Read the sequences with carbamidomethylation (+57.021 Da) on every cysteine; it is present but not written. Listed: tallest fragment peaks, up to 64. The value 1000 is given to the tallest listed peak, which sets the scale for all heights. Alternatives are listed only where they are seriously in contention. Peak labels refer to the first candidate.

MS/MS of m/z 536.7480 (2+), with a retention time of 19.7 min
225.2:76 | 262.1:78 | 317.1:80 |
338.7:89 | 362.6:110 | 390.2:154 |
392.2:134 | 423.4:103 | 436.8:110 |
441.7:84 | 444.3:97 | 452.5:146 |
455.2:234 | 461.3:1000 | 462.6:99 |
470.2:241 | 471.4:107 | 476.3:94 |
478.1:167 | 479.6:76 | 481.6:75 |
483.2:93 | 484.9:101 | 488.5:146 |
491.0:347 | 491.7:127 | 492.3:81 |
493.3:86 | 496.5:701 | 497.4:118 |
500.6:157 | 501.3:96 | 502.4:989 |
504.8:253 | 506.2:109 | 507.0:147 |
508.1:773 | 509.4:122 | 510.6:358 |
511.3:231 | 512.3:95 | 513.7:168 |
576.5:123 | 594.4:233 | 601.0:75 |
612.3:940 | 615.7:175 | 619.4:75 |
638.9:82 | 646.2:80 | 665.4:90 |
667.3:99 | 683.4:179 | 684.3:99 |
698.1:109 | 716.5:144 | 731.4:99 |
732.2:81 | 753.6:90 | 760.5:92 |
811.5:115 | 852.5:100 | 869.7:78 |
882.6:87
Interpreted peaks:
262.1 y3
390.2 y4
444.3 y5-NH3
461.3 y5
493.3 b6-H2O
594.4 b7-H2O
612.3 b7
619.4 y7
665.4 b8-H2O
683.4 b8
684.3 b8 iso1
716.5 y8
811.5 b9
852.5 y10-H2O
882.6 b10
Plausible peptides:
* TTPGPGTAQAGD (99%)
Chemical formula: C43H69N13O19
Calculated monoisotopic mass: 1071.4833 Da
Error: -1.7 ppm
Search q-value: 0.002
Protein: Synaptogyrin-3 (Syngr3, Q8R191)
Protein's organism: Mus musculus
Order not fixed by the main ion series: T1-G4, G6-T7, G11-D12

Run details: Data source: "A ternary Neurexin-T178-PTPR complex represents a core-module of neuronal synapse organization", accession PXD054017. Species listed for the study: Mus musculus and Rattus norvegicus. Multi-epitope affinity purifications with many antibodies against synaptic proteins, using solubilized mouse brain membranes, were analysed by label-free MS to map trans-synaptic protein networks; IgG and target-knockout APs serve as negative controls. Knockdown of the tetraspanin T178B in cultured neurons tested its role in the Neurexin-T178-PTPR core module. Sample conditions: material: brain membrane fraction; genotype: HA-NLGN1 knock-in; treatment: affinity purification with anti-HA-NLGN1; method: Orbitrap Elite, CID top10. The protease used was trypsin. MS2 resolution: low (0.5 m/z tolerance).